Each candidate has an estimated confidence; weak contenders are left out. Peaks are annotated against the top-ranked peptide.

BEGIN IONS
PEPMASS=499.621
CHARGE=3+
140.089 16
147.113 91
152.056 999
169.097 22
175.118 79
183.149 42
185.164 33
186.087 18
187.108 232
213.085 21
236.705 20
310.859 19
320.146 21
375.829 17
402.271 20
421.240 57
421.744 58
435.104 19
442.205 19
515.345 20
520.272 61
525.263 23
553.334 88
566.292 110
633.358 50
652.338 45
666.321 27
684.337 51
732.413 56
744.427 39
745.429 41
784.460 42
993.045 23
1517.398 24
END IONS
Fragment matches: 147.113 [y1 +K], 520.272 [y5], 633.358 [y6 +L], 732.413 [y7 +V], 186.087 [b3 +GAG], 442.205 [b5 +QQ], 652.338 [b7 +PI]
First choice: GAGQQPIIVLSQGTK (good, 90%)
Formula: C65H113N19O21 | Calculated mass: 1495.8358 Da | Explained intensity: 14% | Bond coverage: 7 of 14 | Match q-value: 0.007 | Species: Caenorhabditis elegans | Order taken from the database: G1-G3, P6-I7, S11-T14

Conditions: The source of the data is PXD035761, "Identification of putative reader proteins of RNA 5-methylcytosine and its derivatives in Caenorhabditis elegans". The analysed material came from Caenorhabditis elegans. Experimental condition: material: whole worm lysate, RNA bait pulldown; time: gravid adult; medium: NGM plates with E. coli HB101. The protease here was trypsin. Data acquired on Q Exactive. Fragment peaks have been charge-reduced to 1+ wherever their charge could be determined.